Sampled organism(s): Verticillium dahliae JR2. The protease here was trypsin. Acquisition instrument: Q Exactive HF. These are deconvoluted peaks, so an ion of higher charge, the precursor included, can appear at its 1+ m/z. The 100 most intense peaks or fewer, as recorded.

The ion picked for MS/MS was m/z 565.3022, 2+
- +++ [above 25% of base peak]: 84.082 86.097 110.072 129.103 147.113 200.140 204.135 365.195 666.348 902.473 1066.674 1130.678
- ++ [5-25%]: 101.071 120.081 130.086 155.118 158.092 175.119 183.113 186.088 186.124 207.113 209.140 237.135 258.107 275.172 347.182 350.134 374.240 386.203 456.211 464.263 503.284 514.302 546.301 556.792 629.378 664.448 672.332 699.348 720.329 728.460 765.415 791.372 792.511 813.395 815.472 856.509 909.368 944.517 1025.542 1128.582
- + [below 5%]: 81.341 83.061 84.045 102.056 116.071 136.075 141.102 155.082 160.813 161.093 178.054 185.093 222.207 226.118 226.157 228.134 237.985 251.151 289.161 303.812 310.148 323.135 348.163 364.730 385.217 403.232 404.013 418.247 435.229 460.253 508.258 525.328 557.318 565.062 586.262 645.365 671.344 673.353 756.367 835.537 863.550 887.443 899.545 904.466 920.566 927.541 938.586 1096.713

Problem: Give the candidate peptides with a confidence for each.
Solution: NIHVYEGIGK - 99%

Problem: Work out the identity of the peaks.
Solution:
m/z 84.045: imm. E-H2O
m/z 84.082: imm. K-NH3
m/z 86.097: imm. L/I
m/z 102.056: imm. E
m/z 110.072: imm. H
m/z 129.103: y1-H2O
m/z 130.086: y1-NH3
m/z 136.075: imm. Y
m/z 147.113: y1
m/z 186.124: y2-H2O
m/z 200.140: a2
m/z 204.135: y2
m/z 209.140: int HV-CO
m/z 228.134: b2
m/z 237.135: int HV
m/z 251.151: int IH
m/z 347.182: b3-H2O
m/z 350.134: int YEG
m/z 365.195: b3
m/z 374.240: y4
m/z 464.263: b4
m/z 503.284: y5
m/z 556.792: parent-NH3^2
m/z 666.348: y6
m/z 756.367: b6
m/z 765.415: y7
m/z 813.395: b7
m/z 902.473: y8

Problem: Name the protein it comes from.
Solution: Biotin carboxylase (BJF96_g3229, A0AA44WMY0), residues 1348 to 1357; the same sequence is also encoded elsewhere (other genes: 1).

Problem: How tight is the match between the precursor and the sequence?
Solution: Theoretical m/z = 565.3037, thus error = -2.6 ppm.

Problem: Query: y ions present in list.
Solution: y1, y2, y4, y5, y6, y7 and y8.